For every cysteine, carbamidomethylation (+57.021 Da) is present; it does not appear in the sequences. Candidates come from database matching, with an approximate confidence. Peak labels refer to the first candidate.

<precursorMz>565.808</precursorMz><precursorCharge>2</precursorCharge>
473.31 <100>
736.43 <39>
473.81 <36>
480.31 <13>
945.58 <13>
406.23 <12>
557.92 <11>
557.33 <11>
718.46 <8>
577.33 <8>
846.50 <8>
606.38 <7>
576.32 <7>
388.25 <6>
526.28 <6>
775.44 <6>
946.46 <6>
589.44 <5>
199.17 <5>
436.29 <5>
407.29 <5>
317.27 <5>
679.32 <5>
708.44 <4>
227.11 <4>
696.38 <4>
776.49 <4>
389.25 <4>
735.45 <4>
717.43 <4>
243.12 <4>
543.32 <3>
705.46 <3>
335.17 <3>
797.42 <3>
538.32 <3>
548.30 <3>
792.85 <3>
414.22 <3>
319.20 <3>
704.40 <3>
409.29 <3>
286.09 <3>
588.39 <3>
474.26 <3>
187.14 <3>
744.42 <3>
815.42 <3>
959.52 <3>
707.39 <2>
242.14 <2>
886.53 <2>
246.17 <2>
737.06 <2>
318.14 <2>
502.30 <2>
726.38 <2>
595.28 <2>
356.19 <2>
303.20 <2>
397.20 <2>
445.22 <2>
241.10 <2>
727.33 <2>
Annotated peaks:
246.17 y2
317.27 y3
388.25 y4
588.39 y6
717.43 y7
286.09 b3
414.22 b4
543.32 b5
397.20 b4-17
526.28 b5-17
726.38 b7-17
797.42 b8-17
Likeliest peptide: TALQESLAAAR
Confidence: fairly high, 85%
Close rivals: ELLAQGISSGR, very low, 10%
More than one peptide fits the precursor and some of the fragments.
Mods: none
Chemical formula: C47H83N15O17
Bond coverage: 6 of 10
Precursor neutral mass: 1129.601 Da
Order taken from the database: T1-L3, S6-L7, A10-R11

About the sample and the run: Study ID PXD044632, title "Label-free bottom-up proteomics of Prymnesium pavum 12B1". Source species: Prymnesium parvum. Protein digestion was performed with trypsin. For these measurements the instrument was Orbitrap Fusion and fragmentation was done by CID. Fragment tolerance: 0.5 m/z.